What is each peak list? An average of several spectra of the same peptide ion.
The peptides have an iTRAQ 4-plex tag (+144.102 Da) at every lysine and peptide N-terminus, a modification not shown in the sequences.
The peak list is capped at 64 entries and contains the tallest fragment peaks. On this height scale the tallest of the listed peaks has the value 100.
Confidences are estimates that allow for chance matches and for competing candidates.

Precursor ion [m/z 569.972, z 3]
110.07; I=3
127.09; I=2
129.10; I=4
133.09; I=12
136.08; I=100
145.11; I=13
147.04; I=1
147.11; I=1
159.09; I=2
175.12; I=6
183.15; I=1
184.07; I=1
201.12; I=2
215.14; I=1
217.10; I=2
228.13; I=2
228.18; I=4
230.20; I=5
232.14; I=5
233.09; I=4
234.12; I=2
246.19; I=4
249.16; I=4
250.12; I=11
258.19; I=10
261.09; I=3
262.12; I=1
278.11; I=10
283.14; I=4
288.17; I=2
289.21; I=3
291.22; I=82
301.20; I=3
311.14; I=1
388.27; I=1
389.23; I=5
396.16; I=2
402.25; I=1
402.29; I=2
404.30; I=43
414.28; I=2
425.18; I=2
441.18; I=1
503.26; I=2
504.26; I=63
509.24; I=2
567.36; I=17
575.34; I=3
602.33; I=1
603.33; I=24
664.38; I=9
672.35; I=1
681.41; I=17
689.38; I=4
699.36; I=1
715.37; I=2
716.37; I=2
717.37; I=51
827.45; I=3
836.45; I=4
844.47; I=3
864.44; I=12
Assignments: 291.22 is y1 +K | 404.30 is y2 +I | 567.36 is y3 +Y | 681.41 is y4 +N | 844.47 is y5 +Y | 258.19 is b1 +L | 389.23 is b2 +M | 504.26 is b3 +D | 603.33 is b4 +V | 717.37 is b5 +N | 864.44 is b6 +F | 664.38 is y4-NH3 | 827.45 is y5-NH3 | 699.36 is b5-H2O | 230.20 is a1 | 575.34 is a4 | 689.38 is a5 | 836.45 is a6 | 234.12 is internal NF-CO | 250.12 is internal YN-CO | 262.12 is internal NF | 278.11 is internal YN | 283.14 is internal FY-CO | 311.14 is internal FY | 425.18 is internal NFY | 441.18 is internal YNY | 136.08 is immonium Y | 145.11 is intact tag
First choice: LMDVNFYNYIK, 0.99
Modified residues: only the fixed ones
Molecular formula: C75[13C]6H122N16[15N]2O20S
Matched intensity: 85%

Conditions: Sample species: Plasmodium falciparum. For these spectra the fragmentation method was HCD.